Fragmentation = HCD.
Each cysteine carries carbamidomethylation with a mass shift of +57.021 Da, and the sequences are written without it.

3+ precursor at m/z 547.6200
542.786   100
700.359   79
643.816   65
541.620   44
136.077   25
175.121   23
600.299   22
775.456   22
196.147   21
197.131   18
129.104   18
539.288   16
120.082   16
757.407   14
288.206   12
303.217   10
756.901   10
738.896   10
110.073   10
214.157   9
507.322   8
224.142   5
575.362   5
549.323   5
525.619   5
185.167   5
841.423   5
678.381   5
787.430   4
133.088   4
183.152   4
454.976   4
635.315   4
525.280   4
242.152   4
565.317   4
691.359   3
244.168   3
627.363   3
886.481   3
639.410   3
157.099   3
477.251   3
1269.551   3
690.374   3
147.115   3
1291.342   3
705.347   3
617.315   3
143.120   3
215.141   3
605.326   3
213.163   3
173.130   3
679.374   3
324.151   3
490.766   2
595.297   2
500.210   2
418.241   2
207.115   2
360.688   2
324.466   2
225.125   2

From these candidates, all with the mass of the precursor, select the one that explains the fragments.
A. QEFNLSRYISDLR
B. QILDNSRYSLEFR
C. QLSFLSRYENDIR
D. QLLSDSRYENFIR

Answer: D
Ion matches (b and y): 3 for A, 5 for B, 5 for C and 10 for D.

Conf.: confident, 99%
Ions assigned:
120.08 imm F
136.08 imm Y
175.12 y1
214.16 a2
224.14 b2-H2O
225.13 b2-NH3
242.15 b2
288.21 y2
539.29 b5-H2O
541.62 parent-H2O^3+
542.79 y8^2+
549.32 y4
600.30 y9^2+
643.82 y10^2+
691.36 y11-H2O^2+
700.36 y11^2+
756.90 y12^2+
757.41 y12^2+ M+1
841.42 y6